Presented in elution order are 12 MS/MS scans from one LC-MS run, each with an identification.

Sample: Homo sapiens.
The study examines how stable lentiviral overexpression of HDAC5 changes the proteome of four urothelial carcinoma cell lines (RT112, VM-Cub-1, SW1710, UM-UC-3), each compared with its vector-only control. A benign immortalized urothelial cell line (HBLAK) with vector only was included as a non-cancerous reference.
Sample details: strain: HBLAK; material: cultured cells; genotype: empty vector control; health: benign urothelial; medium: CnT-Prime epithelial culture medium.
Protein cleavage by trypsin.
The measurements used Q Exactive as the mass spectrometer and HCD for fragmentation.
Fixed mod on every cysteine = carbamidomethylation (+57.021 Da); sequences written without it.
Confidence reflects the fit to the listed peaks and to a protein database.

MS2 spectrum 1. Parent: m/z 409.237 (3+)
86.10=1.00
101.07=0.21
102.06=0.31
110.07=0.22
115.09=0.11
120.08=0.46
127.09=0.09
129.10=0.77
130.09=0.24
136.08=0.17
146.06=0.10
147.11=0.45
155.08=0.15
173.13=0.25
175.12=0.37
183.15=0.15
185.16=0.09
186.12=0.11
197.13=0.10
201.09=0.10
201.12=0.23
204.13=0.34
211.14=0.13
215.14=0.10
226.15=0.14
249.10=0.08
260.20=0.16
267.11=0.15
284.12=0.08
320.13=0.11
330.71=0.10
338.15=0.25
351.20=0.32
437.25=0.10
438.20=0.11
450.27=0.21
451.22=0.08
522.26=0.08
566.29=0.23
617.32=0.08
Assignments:
86.10: imm L/I
102.06: imm E
120.08: imm F
127.09: PG-28 internal
129.10: y1-18
130.09: y1-17
147.11: y1
155.08: PG internal
183.15: PL-28 internal
186.12: y2-18
204.13: y2
211.14: PL internal
226.15: b2
284.12: PGE internal
330.71: y6^2
351.20: y3
437.25: b5
438.20: PGPGE internal
450.27: y4
566.29: b6
Plausible peptides:
1. KPGPGEPLVFGK (0.99)
Modifications: none | Chemical formula: C58H92N14O15 | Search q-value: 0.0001 | Species: Homo sapiens

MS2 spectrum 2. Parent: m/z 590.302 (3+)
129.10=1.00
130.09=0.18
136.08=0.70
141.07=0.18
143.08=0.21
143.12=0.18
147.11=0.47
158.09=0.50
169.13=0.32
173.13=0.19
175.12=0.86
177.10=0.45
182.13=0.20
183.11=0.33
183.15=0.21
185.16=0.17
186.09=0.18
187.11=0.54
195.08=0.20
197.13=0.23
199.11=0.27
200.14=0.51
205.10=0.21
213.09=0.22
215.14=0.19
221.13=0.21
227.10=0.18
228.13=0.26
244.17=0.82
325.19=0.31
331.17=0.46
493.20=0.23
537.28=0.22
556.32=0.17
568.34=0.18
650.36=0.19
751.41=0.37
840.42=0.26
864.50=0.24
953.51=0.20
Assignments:
158.09: a2
175.12: y1
186.09: b2
537.28: y4
650.36: y5
751.41: y6
864.50: y7
Plausible peptides:
1. NASEM[+15.9949]IDKLTLTFNR (0.90)
Modifications: oxidation on M5 | Chemical formula: C75H125N21O26S | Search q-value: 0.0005 | Species: Homo sapiens

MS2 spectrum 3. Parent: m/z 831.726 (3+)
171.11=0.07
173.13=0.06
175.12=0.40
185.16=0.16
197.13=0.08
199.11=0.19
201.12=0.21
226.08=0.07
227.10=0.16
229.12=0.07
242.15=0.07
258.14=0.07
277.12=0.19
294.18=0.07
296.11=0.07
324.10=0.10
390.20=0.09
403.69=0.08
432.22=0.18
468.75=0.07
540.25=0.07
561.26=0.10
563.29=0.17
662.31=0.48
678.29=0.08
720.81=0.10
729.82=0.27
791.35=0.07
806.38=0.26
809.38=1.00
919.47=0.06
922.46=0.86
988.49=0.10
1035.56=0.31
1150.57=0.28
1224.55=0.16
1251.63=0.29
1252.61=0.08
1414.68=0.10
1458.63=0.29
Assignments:
175.12: y1
201.12: DL-28 internal
229.12: DL internal
296.11: CY-28 internal
324.10: CY internal
403.69: b6^2
432.22: y3
540.25: b8^2
561.26: y4
563.29: b4
662.31: y5
720.81: b11-18^2
729.82: b11^2
806.38: b6
809.38: y6
919.47: b7
922.46: y7
1150.57: y9
1224.55: b9-18
1251.63: y10
1414.68: y11
1458.63: b11
Plausible peptides:
1. KRYDQDLCYTDILFTEQER (0.99)
Modifications: only the fixed ones | Chemical formula: C108H165N29O37S | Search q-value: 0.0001 | Species: Homo sapiens

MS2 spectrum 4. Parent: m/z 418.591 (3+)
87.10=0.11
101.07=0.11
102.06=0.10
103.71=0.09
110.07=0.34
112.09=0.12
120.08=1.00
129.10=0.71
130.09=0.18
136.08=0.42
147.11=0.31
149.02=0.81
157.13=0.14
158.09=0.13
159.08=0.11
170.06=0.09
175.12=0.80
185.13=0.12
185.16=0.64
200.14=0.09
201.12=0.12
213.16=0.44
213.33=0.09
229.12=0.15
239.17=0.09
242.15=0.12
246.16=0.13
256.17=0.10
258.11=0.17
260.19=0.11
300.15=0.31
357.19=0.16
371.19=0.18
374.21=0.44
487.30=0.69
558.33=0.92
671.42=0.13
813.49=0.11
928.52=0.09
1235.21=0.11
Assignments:
101.07: imm Q
112.09: imm R-17
157.13: AL-28 internal
158.09: y1-17
175.12: y1
185.13: AL internal
185.16: a2
201.12: LD-28 internal
213.16: b2
229.12: LD internal
242.15: LQ internal
246.16: y2
256.17: AAL internal
258.11: DAA internal
300.15: LDA internal
357.19: y3-17
371.19: LDAA internal
374.21: y3
487.30: y4
558.33: y5
671.42: y6
813.49: y8
928.52: y9
Plausible peptides:
1. LVLDAALALQAR (0.99)
Modifications: none | Chemical formula: C56H100N16O16 | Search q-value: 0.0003 | Species: Homo sapiens

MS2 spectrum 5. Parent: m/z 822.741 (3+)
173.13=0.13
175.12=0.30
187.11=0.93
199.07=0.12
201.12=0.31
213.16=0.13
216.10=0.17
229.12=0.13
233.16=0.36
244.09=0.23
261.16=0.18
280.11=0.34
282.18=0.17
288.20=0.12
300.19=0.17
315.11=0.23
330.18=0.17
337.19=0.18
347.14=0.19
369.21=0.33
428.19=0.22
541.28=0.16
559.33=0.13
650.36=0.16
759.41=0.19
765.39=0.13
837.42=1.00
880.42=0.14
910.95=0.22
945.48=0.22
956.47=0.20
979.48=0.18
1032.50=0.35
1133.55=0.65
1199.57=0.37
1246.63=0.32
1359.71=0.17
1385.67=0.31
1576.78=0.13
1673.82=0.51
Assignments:
173.13: LS-28 internal
187.11: b2
201.12: LS internal
213.16: VL internal
282.18: b3-18
300.19: b3
315.11: PGC internal
347.14: SVC internal
369.21: b4-18
428.19: PGCL internal
541.28: PGCLL internal
559.33: y4
759.41: y6
837.42: y15^2
910.95: y16^2
945.48: y8
1032.50: y9
1133.55: y10
1246.63: y11
1359.71: y12
1576.78: y14
1673.82: y15
Plausible peptides:
1. SVLSVCFPGCLLTSGEAEQQRK (0.99)
Modifications: only the fixed ones | Chemical formula: C104H172N30O35S2 | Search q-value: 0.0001 | Species: Homo sapiens

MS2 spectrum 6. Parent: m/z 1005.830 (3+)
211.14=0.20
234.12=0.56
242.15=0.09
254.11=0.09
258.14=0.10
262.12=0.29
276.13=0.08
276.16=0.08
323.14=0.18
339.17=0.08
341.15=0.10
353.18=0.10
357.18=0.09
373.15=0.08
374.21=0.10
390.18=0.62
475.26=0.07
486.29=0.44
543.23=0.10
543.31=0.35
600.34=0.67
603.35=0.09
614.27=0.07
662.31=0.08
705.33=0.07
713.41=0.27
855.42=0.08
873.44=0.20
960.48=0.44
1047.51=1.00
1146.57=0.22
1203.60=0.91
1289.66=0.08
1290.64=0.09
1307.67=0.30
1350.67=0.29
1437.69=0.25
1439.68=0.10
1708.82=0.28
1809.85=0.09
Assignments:
211.14: PL internal
234.12: a2
242.15: QL internal
258.14: y2-18
262.12: b2
276.13: FQ internal
276.16: y2
357.18: QLD internal
373.15: b3-17
374.21: PLY internal
390.18: b3
486.29: y4
543.31: y5
600.34: y6
713.41: y7
873.44: y8
960.48: y9
1047.51: y10
1146.57: y11
1203.60: y12
1289.66: b11-18
1290.64: b11-17
1307.67: b11
1350.67: y13
1437.69: y14
1708.82: y17
1809.85: y18
Plausible peptides:
1. NFQLDSKPLYTPSSSFGVSSCLGGPLEK (0.99)
Modifications: only the fixed ones | Chemical formula: C134H207N33O44S | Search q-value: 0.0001 | Species: Homo sapiens

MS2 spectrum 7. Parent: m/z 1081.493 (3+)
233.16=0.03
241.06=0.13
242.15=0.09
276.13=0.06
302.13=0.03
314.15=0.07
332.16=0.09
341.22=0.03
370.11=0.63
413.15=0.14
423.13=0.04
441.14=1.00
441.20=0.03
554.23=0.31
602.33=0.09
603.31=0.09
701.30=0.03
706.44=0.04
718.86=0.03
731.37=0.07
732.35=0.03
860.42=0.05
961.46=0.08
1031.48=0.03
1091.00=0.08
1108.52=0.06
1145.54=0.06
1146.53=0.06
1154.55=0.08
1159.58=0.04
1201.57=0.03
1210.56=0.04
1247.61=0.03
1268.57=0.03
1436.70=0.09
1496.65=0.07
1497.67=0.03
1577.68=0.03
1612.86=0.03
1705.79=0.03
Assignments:
242.15: b2
341.22: b3
602.33: y6
603.31: b5
731.37: y7
860.42: y8
961.46: y9
1108.52: y10
1268.57: y11
1496.65: y13
Plausible peptides:
1. IQVFDKDTGEWLGAWNNCFTEEGPSSVR (0.90)
Modifications: only the fixed ones | Chemical formula: C143H208N38O47S | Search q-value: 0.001 | Species: Homo sapiens

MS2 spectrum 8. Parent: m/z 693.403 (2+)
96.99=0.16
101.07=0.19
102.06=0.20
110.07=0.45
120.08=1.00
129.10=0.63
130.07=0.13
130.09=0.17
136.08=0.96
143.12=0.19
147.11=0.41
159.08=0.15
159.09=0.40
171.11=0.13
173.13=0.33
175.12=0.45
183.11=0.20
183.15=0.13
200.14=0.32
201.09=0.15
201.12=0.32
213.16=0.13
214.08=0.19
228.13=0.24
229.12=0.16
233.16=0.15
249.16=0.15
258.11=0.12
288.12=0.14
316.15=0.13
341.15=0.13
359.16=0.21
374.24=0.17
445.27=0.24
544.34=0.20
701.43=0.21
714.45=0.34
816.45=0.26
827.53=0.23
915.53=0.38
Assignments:
129.10: y1-18
130.09: y1-17
147.11: y1
214.08: b3-18
374.24: y3
445.27: y4
544.34: y5
714.45: y7
827.53: y8
Plausible peptides:
1. GSSIDVLGIVANLK (0.90)
Modifications: none | Chemical formula: C61H108N16O20 | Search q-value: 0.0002 | Species: Homo sapiens

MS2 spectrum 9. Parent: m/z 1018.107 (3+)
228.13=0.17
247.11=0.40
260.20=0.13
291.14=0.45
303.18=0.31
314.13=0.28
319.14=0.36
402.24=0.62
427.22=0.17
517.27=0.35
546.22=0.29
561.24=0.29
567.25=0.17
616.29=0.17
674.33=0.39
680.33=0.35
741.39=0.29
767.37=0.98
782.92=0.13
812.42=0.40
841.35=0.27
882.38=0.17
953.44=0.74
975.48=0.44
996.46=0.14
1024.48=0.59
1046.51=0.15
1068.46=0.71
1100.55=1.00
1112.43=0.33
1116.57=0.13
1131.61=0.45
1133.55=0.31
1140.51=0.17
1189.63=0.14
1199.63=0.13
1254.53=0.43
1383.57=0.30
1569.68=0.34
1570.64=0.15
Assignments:
228.13: IN internal
314.13: PSE internal
402.24: y3
427.22: PSEL internal
517.27: y4
567.25: PPGWE internal
680.33: y5
767.37: y6
953.44: y7
1024.48: y8
1068.46: y17^2
1254.53: y10
1383.57: y11
Plausible peptides:
1. AASPSELTCPPGWEWEDDAWSYDINR (0.90)
Modifications: only the fixed ones | Chemical formula: C135H186N34O46S | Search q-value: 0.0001 | Species: Homo sapiens

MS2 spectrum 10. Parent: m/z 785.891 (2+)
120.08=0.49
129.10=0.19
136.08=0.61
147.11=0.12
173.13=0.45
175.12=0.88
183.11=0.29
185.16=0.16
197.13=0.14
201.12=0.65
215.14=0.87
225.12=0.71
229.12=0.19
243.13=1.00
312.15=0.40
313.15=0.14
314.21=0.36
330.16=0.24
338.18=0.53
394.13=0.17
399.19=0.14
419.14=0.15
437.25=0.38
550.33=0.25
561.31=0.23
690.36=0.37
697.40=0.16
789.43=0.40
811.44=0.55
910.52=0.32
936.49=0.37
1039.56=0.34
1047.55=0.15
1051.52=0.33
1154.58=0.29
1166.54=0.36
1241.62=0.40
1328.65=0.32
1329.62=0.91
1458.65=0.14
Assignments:
120.08: imm F
136.08: imm Y
173.13: IS-28 internal
175.12: y1
183.11: IS-18 internal
201.12: IS internal
215.14: a2
225.12: b2-18
229.12: EV internal
243.13: b2
312.15: b3-18
330.16: b3
338.18: y2
399.19: b4-18
419.14: SSDE internal
437.25: y3
550.33: y4
697.40: y5
811.44: y6
910.52: y7
1039.56: y8
1154.58: y9
1241.62: y10
1328.65: y11
Plausible peptides:
1. [+42.0106]-SISSDEVNFLVYR (0.99)
Modifications: acetylation on the N-terminus | Chemical formula: C70H107N17O24 | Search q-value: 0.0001 | Species: Homo sapiens

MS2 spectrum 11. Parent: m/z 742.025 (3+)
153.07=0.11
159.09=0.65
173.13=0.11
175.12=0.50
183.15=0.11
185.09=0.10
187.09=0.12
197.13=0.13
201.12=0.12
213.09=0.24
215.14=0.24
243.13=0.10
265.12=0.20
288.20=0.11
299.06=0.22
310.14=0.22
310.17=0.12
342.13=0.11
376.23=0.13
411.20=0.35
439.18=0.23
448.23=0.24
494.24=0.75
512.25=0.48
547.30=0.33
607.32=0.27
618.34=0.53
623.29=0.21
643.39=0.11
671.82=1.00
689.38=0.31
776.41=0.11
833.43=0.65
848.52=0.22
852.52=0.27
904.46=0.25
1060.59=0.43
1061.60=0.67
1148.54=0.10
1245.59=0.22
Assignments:
159.09: imm W
175.12: y1
185.09: PD-28 internal
197.13: a2
213.09: PD internal
215.14: TL internal
243.13: LE internal
288.20: y2
310.14: PPD internal
342.13: PDE internal
411.20: b3
439.18: PPDE internal
448.23: y3
494.24: b4-18
512.25: b4
547.30: y4
607.32: b5-18
618.34: y5
623.29: y12^2
671.82: y13^2
689.38: y6
776.41: y7
833.43: y8
904.46: y9
1148.54: y11
1245.59: y12
Plausible peptides:
1. [-17.0265]-QIWTLEQPPDEAGSAAVCLR (0.99)
Modifications: cyclisation to pyroglutamate on the N-terminus | Chemical formula: C97H150N26O32S | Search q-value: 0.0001 | Species: Homo sapiens

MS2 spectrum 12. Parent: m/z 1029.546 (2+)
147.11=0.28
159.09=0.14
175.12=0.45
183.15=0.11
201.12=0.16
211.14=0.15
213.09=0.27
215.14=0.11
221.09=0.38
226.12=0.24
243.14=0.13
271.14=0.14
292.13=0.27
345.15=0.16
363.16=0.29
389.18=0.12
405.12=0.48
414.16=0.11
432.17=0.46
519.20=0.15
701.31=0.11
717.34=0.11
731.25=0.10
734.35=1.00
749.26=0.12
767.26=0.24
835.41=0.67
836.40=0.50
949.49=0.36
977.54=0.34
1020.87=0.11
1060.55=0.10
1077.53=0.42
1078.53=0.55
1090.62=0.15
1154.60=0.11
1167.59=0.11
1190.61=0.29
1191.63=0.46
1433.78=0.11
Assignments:
147.11: y1
221.09: b2
292.13: b3
977.54: y9
1090.62: y10
Plausible peptides:
1. YGAFSVTEILGNFNTLALK (0.90)
Modifications: none | Chemical formula: C96H148N22O28 | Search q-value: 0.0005 | Species: Homo sapiens